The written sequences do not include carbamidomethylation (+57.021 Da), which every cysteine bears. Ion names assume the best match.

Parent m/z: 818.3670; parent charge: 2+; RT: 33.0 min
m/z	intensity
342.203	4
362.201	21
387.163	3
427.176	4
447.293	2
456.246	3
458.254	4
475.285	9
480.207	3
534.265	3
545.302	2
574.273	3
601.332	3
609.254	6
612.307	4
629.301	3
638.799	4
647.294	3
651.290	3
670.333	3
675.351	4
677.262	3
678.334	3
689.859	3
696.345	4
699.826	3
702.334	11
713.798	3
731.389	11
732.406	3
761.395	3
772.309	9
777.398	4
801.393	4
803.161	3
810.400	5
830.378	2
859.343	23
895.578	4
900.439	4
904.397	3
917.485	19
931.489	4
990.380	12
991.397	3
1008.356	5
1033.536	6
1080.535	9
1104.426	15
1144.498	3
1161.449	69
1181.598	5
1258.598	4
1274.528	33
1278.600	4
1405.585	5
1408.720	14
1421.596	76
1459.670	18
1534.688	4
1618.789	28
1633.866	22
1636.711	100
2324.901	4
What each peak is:
y12: 1421.60
y10: 1161.45
y11: 1274.53
y7: 859.34
b3: 362.20
y9: 1104.43
y8: 990.38
b4: 475.29
y6: 772.31
y5: 609.25
b7: 777.40
y13: 1534.69
y4: 480.21
a4: 447.29
Interpretation: TLFIGNMSYEMSDK
Confidence: 0.99
Other possibilities: none found
PTMs: none
Elemental formula: C71H110N16O24S2
Precursor mass error: -7.7 ppm
Backbone bonds with an ion: 10 of 13
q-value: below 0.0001
Source protein: RRM domain-containing protein (PDIGIT_LOCUS1746, A0A9W4U3T0)
Precursor neutral mass: 1634.719 Da
Order taken from the database: M11-K14

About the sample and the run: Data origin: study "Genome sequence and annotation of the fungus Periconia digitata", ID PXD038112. The analysed material came from Periconia digitata. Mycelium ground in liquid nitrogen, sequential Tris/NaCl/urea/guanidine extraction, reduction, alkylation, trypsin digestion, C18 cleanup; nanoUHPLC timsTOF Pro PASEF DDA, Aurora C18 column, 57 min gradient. Recorded for this sample: strain: Y3 (CNCM I-4278); material: mycelium. Digest: trypsin. Spectra were acquired on timsTOF Pro.